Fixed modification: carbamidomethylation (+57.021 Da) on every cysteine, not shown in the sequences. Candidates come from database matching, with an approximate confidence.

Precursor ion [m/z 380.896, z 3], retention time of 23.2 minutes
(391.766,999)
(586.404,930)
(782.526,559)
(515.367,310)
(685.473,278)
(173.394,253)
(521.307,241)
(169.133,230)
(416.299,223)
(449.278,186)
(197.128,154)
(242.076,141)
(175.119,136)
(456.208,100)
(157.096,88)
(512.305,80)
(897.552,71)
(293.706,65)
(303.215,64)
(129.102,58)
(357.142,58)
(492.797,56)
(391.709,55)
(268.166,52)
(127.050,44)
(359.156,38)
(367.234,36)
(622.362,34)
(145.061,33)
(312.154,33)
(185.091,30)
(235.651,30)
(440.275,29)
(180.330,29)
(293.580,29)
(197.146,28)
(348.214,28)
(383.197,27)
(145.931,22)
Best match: VGSDPVAVLKR (secure, 99%)
Chemical formula: C50H89N15O15; Calculated mass: 1139.6663 Da; Cleavages seen: 10 of 10; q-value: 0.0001; From protein: Small ribosomal subunit protein uS7 (rpsG, A0A0D8FWS8); Position in protein: 54-64
Peak labels: [(127.050, "int(GS-H2O)"), (129.102, "a2"), (145.061, "int(GS)"), (157.096, "b2"), (169.133, "int(PV-CO)"), (175.119, "y1"), (197.128, "int(PV)"), (268.166, "int(PVA)"), (293.706, "y5^2"), (303.215, "y2"), (312.154, "int(DPV)"), (357.142, "int(GSDP)"), (359.156, "b4"), (367.234, "int(PVAV)"), (391.766, "y7^2"), (416.299, "y3"), (440.275, "y8-H2O^2"), (449.278, "y8^2"), (456.208, "b5"), (492.797, "y9^2"), (512.305, "y10-H2O^2"), (515.367, "y4"), (521.307, "y10^2"), (586.404, "y5"), (685.473, "y6"), (782.526, "y7"), (897.552, "y8")]

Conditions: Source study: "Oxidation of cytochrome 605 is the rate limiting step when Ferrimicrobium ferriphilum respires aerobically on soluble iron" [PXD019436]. The sample was taken from Ferrimicrobium acidiphilum DSM 19497. Sample conditions: run type: fraction series; strain: DSM 19497; material: cells; fraction: basic reverse phase fraction 09. Protease used: trypsin. MS/MS on Orbitrap Fusion, fragmentation by HCD.